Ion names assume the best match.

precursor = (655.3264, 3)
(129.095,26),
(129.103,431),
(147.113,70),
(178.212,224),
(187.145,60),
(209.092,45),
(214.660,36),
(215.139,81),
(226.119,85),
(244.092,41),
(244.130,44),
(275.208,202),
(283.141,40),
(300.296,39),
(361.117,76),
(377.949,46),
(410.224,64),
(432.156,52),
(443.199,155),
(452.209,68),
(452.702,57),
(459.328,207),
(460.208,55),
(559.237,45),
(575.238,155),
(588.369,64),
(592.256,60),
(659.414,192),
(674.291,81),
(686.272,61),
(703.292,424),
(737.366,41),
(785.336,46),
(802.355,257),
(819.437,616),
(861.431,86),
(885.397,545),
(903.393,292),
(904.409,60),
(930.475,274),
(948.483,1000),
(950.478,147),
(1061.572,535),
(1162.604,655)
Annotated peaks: 147.113 y1 +K; 275.208 y2 +K; 459.328 y4 +AI; 588.369 y5 +E; 659.414 y6 +A; 819.437 y7 +C(+57.02); 410.224 y7++; 948.483 y8 +E; 1061.572 y9 +I; 1162.604 y10 +T; 244.130 b2 +DK; 460.208 b4 +TD; 575.238 b5 +D; 703.292 b6 +Q; 802.355 b7 +V; 903.393 b8 +T; 452.209 b8++; 129.103 y1-H2O; 930.475 y8-H2O; 226.119 b2-H2O; 686.272 b6-NH3; 785.336 b7-NH3; 885.397 b8-H2O; 443.199 b8-H2O++; 187.145 int(TI-CO); 215.139 int(TI); 244.092 int(DQ); 361.117 int(EC(+57.02)A); 432.156 int(C(+57.02)AEA)
First choice: DKTDDQVTIEC(+57.02)AEAIKK
Conf.: near certain, 99%
Mods: carbamidomethylation on C11 | Molecular formula: C81H138N22O32S | Explained intensity: 87% | Bonds covered: 13 of 16

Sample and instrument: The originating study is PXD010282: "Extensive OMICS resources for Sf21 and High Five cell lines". Organisms in this study: Spodoptera frugiperda and Trichoplusia ni. Sample conditions: strain: High Five; material: cells; extract: tryptic peptides, high pH reversed-phase prefractionated; method: MaxQuant Andromeda peak list, HCD FTMS. Proteins were subjected to digestion with trypsin. Charge deconvolution was applied to those fragments whose charge was readable.